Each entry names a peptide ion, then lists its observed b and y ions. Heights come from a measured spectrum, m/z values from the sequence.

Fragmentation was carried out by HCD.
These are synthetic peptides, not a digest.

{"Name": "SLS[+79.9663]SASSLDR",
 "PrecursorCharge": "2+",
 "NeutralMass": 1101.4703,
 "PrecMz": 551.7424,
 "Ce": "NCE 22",
 "peak_list": [[175.119, 7.0, "y1"], [201.123, 49.0, "b2"], [290.146, 8.0, "y2"], [368.122, 13.0, "b3"], [451.684, 4.0, "y8 2+"], [455.154, 2.0, "b4"], [490.262, 19.0, "y4"], [526.191, 6.0, "b5"], [577.294, 60.0, "y5"], [613.223, 2.0, "b6"], [648.331, 27.0, "y6"], [735.363, 30.0, "y7"], [902.362, 100.0, "y8"]]}

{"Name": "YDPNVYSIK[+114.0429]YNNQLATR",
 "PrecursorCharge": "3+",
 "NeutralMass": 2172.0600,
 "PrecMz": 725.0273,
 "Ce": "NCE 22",
 "peak_list": [[175.119, 4.0, "y1"], [276.167, 4.0, "y2"], [279.098, 28.0, "b2"], [347.204, 8.0, "y3"], [351.698, 2.0, "y6 2+"], [460.288, 8.0, "y4"], [490.193, 2.0, "b4"], [588.346, 6.0, "y5"], [589.262, 18.0, "b5"], [611.320, 18.0, "y9 2+"], [667.862, 10.0, "y10 2+"], [702.389, 10.0, "y6"], [711.378, 18.0, "y11 2+"], [752.325, 6.0, "b6"], [792.910, 50.0, "y12 2+"], [816.432, 8.0, "y7"], [842.444, 14.0, "y13 2+"], [899.466, 8.0, "y14 2+"], [913.939, 4.0, "b14 2+"], [947.992, 100.0, "y15 2+"], [949.458, 2.0, "b15 2+"], [952.441, 2.0, "b8"], [979.496, 14.0, "y8"], [1005.506, 8.0, "y16 2+"], [1221.633, 4.0, "y9"]]}

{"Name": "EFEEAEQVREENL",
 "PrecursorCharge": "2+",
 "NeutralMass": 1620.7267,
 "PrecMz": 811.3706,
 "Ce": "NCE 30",
 "peak_list": [[132.102, 7.0, "y1"], [246.145, 28.0, "y2"], [277.118, 53.0, "b2"], [375.187, 3.0, "y3"], [406.161, 33.0, "b3"], [535.203, 15.0, "b4"], [606.241, 14.0, "b5"], [660.331, 100.0, "y5"], [735.283, 7.0, "b6"], [759.400, 59.0, "y6"], [863.342, 5.0, "b7"], [887.458, 68.0, "y7"], [962.410, 6.0, "b8"], [1016.501, 95.0, "y8"], [1087.538, 91.0, "y9"], [1118.511, 10.0, "b9"], [1216.580, 59.0, "y10"], [1247.554, 6.0, "b10"], [1345.623, 40.0, "y11"], [1376.596, 19.0, "b11"]]}

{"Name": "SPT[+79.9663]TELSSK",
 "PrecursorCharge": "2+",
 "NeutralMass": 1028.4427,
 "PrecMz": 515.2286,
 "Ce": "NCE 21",
 "peak_list": [[147.113, 10.0, "y1"], [185.092, 46.0, "b2"], [234.145, 9.0, "y2"], [321.177, 22.0, "y3"], [366.106, 12.0, "b3"], [434.261, 15.0, "y4"], [467.154, 4.0, "b4"], [471.713, 100.0, "y8 2+"], [563.304, 24.0, "y5"], [596.196, 15.0, "b5"], [664.351, 34.0, "y6"], [709.280, 14.0, "b6"], [845.365, 24.0, "y7"]]}

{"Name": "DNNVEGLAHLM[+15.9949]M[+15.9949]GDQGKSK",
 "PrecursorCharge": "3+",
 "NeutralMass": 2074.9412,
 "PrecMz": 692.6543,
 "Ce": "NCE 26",
 "peak_list": [[230.077, 24.0, "b2"], [234.145, 2.0, "y2"], [344.120, 25.0, "b3"], [443.188, 17.0, "b4"], [547.320, 5.0, "y5"], [563.765, 2.0, "y10 2+"], [572.231, 3.0, "b5"], [632.295, 5.0, "y11 2+"], [667.813, 12.0, "y12 2+"], [724.355, 4.0, "y13 2+"], [752.866, 41.0, "y14 2+"], [817.387, 100.0, "y15 2+"], [866.921, 27.0, "y16 2+"], [923.943, 22.0, "y17 2+"]]}

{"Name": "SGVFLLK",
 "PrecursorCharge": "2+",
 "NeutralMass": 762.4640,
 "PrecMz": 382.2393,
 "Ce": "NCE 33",
 "peak_list": [[145.061, 33.0, "b2"], [147.113, 62.0, "y1"], [244.129, 20.0, "b3"], [260.197, 100.0, "y2"], [260.678, 2.0, "y4 2+"], [310.213, 1.0, "y5 2+"], [373.281, 41.0, "y3"], [391.198, 4.0, "b4"], [504.282, 1.0, "b5"], [520.349, 92.0, "y4"], [619.418, 23.0, "y5"], [676.439, 33.0, "y6"]]}

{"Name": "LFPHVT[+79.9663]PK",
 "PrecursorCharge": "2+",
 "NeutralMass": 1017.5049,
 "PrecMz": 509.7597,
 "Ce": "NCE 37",
 "peak_list": [[147.113, 22.0, "y1"], [244.166, 100.0, "y2"], [261.160, 12.0, "b2"], [331.157, 54.0, "y5 2+"], [379.683, 52.0, "y6 2+"], [425.180, 10.0, "y3"], [453.218, 2.0, "y7 2+"], [524.248, 21.0, "y4"], [661.307, 20.0, "y5"], [758.360, 50.0, "y6"]]}

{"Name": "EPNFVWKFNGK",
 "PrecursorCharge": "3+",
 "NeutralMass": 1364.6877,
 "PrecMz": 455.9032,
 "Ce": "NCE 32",
 "peak_list": [[147.113, 20.5, "y1"], [204.134, 24.1, "y2"], [233.126, 1.2, "y4 2+"], [297.174, 13.3, "y5 2+"], [318.177, 27.7, "y3"], [390.214, 69.9, "y6 2+"], [439.748, 41.0, "y7 2+"], [465.246, 100.0, "y4"], [513.282, 20.5, "y8 2+"], [570.303, 14.5, "y9 2+"], [593.341, 80.7, "y5"], [618.830, 2.4, "y10 2+"], [779.420, 73.5, "y6"], [878.488, 16.9, "y7"], [1025.557, 1.2, "y8"]]}

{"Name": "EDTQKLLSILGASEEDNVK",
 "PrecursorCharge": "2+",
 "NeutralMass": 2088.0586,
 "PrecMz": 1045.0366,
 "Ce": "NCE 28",
 "peak_list": [[147.113, 6.5, "y1"], [245.077, 1.3, "b2"], [246.181, 5.2, "y2"], [346.124, 2.6, "b3"], [360.224, 20.8, "y3"], [474.183, 15.6, "b4"], [475.251, 10.4, "y4"], [602.278, 18.2, "b5"], [604.294, 13.0, "y5"], [715.362, 55.9, "b6"], [733.336, 10.4, "y6"], [808.449, 13.0, "y15 2+"], [820.368, 23.4, "y7"], [828.446, 52.0, "b7"], [872.478, 6.5, "y16 2+"], [891.405, 19.5, "y8"], [915.478, 15.6, "b8"], [922.450, 2.6, "b17 2+"], [923.002, 42.8, "y17 2+"], [948.427, 100.0, "y9"], [971.984, 10.4, "b18 2+"], [980.515, 7.8, "y18 2+"], [1028.562, 32.5, "b9"], [1061.511, 81.8, "y10"], [1141.646, 24.7, "b10"], [1174.595, 26.0, "y11"], [1261.627, 80.5, "y12"], [1269.705, 9.1, "b12"], [1356.737, 2.6, "b13"], [1374.711, 54.5, "y13"], [1487.795, 26.0, "y14"], [1614.822, 2.6, "b15"], [1615.890, 2.6, "y15"]]}

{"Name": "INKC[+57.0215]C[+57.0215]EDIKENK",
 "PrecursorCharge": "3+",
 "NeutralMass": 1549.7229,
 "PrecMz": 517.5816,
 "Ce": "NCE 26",
 "peak_list": [[147.113, 2.0, "y1"], [261.156, 7.0, "y2"], [316.192, 18.0, "y5 2+"], [356.229, 3.0, "b3"], [373.706, 2.0, "y6 2+"], [390.198, 2.0, "y3"], [403.170, 2.0, "b6 2+"], [460.684, 3.0, "b7 2+"], [516.260, 2.0, "b4"], [518.242, 100.0, "y8 2+"], [598.258, 29.0, "y9 2+"], [631.377, 2.0, "y5"], [645.794, 8.0, "b10 2+"], [676.291, 1.0, "b5"], [702.816, 3.0, "b11 2+"], [719.327, 21.0, "y11 2+"], [746.404, 3.0, "y6"], [805.333, 1.0, "b6"], [920.360, 7.0, "b7"], [1033.444, 2.0, "b8"]]}

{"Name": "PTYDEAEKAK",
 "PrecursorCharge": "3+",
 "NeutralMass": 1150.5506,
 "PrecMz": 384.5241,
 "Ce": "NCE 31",
 "peak_list": [[147.113, 32.7, "y1"], [173.626, 3.8, "y3 2+"], [199.108, 44.2, "b2"], [218.150, 50.0, "y2"], [273.666, 17.3, "y5 2+"], [338.187, 1.9, "y6 2+"], [346.245, 55.8, "y3"], [362.171, 11.5, "b3"], [395.701, 9.6, "y7 2+"], [475.287, 63.5, "y4"], [477.198, 92.3, "b4"], [527.756, 23.1, "y9 2+"], [546.325, 51.9, "y5"], [606.241, 28.9, "b5"], [675.367, 34.6, "y6"], [677.278, 3.8, "b6"], [790.394, 100.0, "y7"], [953.457, 9.6, "y8"]]}

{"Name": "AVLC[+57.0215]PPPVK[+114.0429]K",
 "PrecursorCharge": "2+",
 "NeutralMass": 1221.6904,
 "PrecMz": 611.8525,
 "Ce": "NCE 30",
 "peak_list": [[147.113, 3.0, "y1"], [171.113, 15.0, "b2"], [284.197, 17.0, "b3"], [341.716, 5.0, "y5 2+"], [389.251, 2.0, "y2"], [390.242, 22.0, "y6 2+"], [444.228, 5.0, "b4"], [470.258, 12.0, "y7 2+"], [585.372, 8.0, "y4"], [682.425, 22.0, "y5"], [779.477, 100.0, "y6"], [939.508, 12.0, "y7"], [1052.592, 3.0, "y8"]]}

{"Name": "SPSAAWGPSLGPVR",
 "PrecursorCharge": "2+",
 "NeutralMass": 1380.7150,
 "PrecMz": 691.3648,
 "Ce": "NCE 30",
 "peak_list": [[175.119, 4.0, "y1"], [185.092, 12.0, "b2"], [272.124, 8.0, "b3"], [343.161, 13.0, "b4"], [371.240, 3.0, "y3"], [414.198, 30.0, "b5"], [428.262, 11.0, "y4"], [484.769, 1.0, "y9 2+"], [541.346, 2.0, "y5"], [600.278, 11.0, "b6"], [628.378, 2.0, "y6"], [647.849, 7.0, "y13 2+"], [657.299, 8.0, "b7"], [725.430, 41.0, "y7"], [782.452, 100.0, "y8"], [968.531, 77.0, "y9"], [1039.568, 37.0, "y10"], [1110.605, 11.0, "y11"], [1197.637, 14.0, "y12"]]}

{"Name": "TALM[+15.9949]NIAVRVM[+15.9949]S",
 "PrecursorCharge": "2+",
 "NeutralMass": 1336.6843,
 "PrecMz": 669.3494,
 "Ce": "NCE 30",
 "peak_list": [[106.050, 2.0, "y1"], [173.092, 28.0, "b2"], [253.085, 10.0, "y2"], [286.176, 24.0, "b3"], [352.154, 7.0, "y3"], [433.212, 17.0, "b4"], [493.776, 4.0, "b9 2+"], [508.255, 36.0, "y4"], [526.765, 7.0, "y9 2+"], [547.254, 7.0, "b5"], [583.307, 11.0, "y10 2+"], [607.323, 26.0, "y5"], [660.339, 13.0, "b6"], [678.360, 100.0, "y6"], [731.376, 2.0, "b7"], [791.444, 24.0, "y7"], [830.444, 2.0, "b8"], [905.487, 48.0, "y8"], [986.545, 6.0, "b9"], [1052.523, 19.0, "y9"], [1085.614, 3.0, "b10"], [1165.607, 4.0, "y10"]]}